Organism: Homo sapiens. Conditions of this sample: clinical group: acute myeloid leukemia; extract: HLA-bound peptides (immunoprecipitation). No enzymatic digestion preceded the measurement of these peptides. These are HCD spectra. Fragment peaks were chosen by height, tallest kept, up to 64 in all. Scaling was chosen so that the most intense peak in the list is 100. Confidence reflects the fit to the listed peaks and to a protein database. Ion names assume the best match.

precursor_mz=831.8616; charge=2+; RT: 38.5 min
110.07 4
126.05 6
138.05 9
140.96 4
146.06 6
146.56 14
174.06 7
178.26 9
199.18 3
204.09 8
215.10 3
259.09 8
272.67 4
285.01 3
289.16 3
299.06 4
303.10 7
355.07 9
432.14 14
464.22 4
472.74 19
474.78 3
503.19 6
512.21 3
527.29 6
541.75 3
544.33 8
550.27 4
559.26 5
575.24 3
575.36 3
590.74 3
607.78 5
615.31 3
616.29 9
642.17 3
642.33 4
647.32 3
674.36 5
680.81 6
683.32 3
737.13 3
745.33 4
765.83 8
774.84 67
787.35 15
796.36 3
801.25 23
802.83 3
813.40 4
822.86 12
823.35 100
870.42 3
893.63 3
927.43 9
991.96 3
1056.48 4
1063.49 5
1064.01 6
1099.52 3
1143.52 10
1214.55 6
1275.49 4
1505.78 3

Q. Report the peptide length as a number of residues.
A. Residues: 15.

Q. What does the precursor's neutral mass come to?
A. Computed: 1661.709 Da. Method: (m/z − 1.00728) × 2.

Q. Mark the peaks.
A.
y2: 289.16
y4: 544.33
y9^2+: 472.74
y12^2+: 616.29
y13^2+: 680.81
y14^2+: 745.33
b1: 174.06
b2: 303.10
b3: 432.14
b4: 503.19
b12: 1275.49
b14^2+: 765.83
y5-17: 642.33
y7-17: 813.40
y8-17: 870.42
y9-17: 927.43
y9-17^2+: 464.22
y10-17: 1056.48
y11-17: 1143.52
y12-17: 1214.55
y12-17^2+: 607.78
a1: 146.06
p-18^2+: 822.86
p-17^2+: 823.35
int(EE): 259.09

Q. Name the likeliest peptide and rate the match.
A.
1. [+42.0106]-MEEASEGGGNDRVRN - 99%

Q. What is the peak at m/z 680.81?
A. m/z 680.81, ion y13^2+, the last 13 residues (EASEGGGNDRVRN), charge 2+.